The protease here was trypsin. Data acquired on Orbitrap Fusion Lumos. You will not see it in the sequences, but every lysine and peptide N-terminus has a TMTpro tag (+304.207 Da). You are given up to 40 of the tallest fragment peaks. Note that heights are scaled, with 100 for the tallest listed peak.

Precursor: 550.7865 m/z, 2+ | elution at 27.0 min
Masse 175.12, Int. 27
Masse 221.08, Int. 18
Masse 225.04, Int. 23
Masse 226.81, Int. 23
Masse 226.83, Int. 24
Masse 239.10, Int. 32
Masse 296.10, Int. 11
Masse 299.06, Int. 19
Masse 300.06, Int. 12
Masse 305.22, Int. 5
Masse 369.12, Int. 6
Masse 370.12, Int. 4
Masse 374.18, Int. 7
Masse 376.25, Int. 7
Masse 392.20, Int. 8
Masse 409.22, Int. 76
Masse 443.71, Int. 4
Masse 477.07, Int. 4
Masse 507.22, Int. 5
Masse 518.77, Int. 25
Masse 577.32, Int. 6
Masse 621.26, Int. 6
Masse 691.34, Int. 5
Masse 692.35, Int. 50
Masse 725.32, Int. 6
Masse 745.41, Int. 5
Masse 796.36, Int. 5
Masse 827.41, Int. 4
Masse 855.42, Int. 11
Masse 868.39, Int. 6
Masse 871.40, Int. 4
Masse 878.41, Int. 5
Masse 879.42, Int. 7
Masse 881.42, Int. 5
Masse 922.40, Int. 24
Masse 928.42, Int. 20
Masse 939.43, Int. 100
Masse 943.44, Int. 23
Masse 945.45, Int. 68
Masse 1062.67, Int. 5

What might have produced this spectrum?
1. ASNDYAR (probable, 95%)

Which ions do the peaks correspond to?
409.22 y3 | 692.35 b4 | 175.12 y1 | 855.42 b5 | 392.20 y3-NH3 | 376.25 b1 | 621.26 y5-NH3 | 725.32 y6 | 577.32 b3 | 507.22 y4-NH3 | 305.22 tag ion